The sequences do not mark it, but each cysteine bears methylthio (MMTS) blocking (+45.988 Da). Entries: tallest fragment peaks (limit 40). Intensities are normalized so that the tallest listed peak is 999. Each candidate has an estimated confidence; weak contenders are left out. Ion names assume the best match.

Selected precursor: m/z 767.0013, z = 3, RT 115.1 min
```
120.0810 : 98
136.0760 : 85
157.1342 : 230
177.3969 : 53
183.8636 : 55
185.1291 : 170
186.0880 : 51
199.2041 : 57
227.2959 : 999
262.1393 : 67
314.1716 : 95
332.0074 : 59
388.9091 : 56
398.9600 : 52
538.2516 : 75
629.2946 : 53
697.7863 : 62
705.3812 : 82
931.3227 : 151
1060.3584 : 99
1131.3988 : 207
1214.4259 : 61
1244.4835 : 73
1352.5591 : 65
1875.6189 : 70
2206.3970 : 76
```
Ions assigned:
- y2, 262.1393
- y4, 538.2516
- y7, 931.3227
- y8, 1060.3584
- y9, 1131.3988
- y10, 1244.4835
- b2, 185.1291
- b3, 314.1716
- a2, 157.1342
- imm(F), 120.0810
Best candidate: AIEWLEANQLAECDEFEDK (fairly confident)
Mods: only the fixed ones; Formula: C99H147N23O36S2; Monoisotopic mass: 2297.9821 Da; Precursor error: +0.0 ppm; Explained intensity: 40%; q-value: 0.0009; Protein: Heat shock 70 kDa protein 3 (HSP70-3, O65719); Position in protein: 583-601; Species: Arabidopsis thaliana; Specificity: one end was not made by the enzyme; Residues the ladder does not order: A1-I2, W4-Q9, C13-E15, F16-E17, D18-K19

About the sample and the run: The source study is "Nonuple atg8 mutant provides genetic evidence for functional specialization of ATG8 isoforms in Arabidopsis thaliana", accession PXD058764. The sample was sourced from Arabidopsis thaliana. The study tests whether the nine ATG8 isoforms of Arabidopsis thaliana have specialised functions, using a nonuple atg8 mutant complemented with single isoforms. Proximity labelling proteomics (TurboID fused to ATG8A or ATG8H, with TurboID alone as control) in seedlings under nitrogen starvation or control medium identifies isoform-specific interactors. Conditions of this sample: strain: Col-0; material: seedlings, 7-day-old; extract: streptavidin pull-down of biotinylated proteins, on-bead trypsin digest. Cleavage enzyme: trypsin. Measured on Orbitrap Exploris 480 (HCD).